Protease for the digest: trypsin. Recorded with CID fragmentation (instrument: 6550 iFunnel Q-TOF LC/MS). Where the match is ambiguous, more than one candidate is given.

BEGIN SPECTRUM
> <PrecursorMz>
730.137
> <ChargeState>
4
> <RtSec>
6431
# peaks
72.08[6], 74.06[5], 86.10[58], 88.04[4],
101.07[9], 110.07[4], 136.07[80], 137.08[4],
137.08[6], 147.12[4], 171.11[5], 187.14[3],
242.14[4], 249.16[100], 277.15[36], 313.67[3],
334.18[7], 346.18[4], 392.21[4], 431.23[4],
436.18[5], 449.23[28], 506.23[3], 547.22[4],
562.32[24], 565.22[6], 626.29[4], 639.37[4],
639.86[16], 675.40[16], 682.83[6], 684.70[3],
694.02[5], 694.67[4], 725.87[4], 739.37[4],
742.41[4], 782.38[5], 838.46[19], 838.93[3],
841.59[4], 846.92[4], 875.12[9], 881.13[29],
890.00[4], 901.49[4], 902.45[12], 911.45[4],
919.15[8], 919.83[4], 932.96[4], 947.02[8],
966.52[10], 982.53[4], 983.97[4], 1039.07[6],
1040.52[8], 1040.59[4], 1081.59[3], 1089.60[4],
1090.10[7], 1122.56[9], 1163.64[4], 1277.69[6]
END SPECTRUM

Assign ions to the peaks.
249.16: a2, 136.07: Imm-Y, 86.10: Imm-L/I, 277.15: b2, 881.13: y25 3+, 449.23: y5, 562.32: y6, 838.46: y8, 675.40: y7, 966.52: y9, 101.07: Imm-Q, 1040.52: b19 2+, 947.02: y17 2+, 1090.10: y20 2+ iso1, 334.18: b3, 1277.69: y12, 1039.07: y19 2+, 171.11: int. LG, 74.06: y1 2+, 694.02: b19 3+, 639.37: y12 2+, 392.21: y4, 1163.64: y11-NH3, 1089.60: y20 2+, 982.53: y18 2+, 431.23: y5-H2O, 725.87: precursor-NH3 4+, 137.08: Imm-Y iso1, 506.23: b5

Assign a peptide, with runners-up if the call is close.
1) YLGGDSFTLADLHHLPTIQYLLGSSAK, 0.99

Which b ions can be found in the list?
b2, b3, b5 and b19.

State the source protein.
glutathione transferase (L484_009075, W9QWQ9, Morus notabilis), residues 158 to 184.